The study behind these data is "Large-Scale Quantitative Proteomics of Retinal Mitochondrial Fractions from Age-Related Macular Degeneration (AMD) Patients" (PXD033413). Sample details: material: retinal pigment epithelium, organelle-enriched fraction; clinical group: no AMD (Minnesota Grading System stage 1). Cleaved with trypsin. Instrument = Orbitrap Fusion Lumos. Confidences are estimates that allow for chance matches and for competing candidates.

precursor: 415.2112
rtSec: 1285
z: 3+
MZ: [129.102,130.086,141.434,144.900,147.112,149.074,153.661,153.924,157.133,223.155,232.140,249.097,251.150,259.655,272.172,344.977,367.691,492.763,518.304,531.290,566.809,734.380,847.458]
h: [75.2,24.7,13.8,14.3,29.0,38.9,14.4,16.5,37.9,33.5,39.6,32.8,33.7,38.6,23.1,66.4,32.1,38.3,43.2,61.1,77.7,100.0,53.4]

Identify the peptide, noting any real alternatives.
MQHLSEGTKGR
Conf.: 99%

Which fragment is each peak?
734.380 = y7; 847.458 = y8; 518.304 = y5; 232.140 = y2; 259.655 = y5 2+; 492.763 = y9 2+; 367.691 = y7 2+

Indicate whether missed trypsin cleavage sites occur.
1 left uncut: after K9.